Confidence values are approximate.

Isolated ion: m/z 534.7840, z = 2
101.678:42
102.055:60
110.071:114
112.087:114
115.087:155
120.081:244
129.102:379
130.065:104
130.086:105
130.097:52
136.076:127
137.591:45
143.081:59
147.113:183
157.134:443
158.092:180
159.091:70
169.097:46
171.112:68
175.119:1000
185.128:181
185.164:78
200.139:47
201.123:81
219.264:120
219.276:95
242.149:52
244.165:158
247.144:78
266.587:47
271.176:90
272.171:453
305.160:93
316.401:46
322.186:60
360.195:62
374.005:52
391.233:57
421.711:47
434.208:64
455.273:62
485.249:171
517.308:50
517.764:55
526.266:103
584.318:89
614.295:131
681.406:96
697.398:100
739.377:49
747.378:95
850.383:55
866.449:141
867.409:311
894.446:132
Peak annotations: y1 +R (175.119); y2 +F (322.186); y3 +Y (485.249); y4 +E (614.295); b2 +AL (185.128); b4 +NR (455.273); b5 +E (584.318); b6 +Y (747.378); b7 +F (894.446); y1-NH3 (158.092); y2-NH3 (305.160); y6-NH3 (867.409); y6-NH3 2+ (434.208); a2 (157.134); a3 (271.176); a7 (866.449); precursor-NH3 2+ (526.266); immonium E (102.055); immonium R-NH3 (112.087); immonium F (120.081); immonium Y (136.076)
Match: ALNREYFR
Probability correct: 0.99
Precursor mass error: +2.1 ppm
From protein: Lon protease homolog, mitochondrial (LONP1, P36776)
Protein positions: 539-546
Species: Homo sapiens
Residues the ladder does not order: A1-L2, N3-R4

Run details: The sample comes from Homo sapiens. Proteolysis: trypsin. MS/MS on Q Exactive HF, fragmentation by HCD.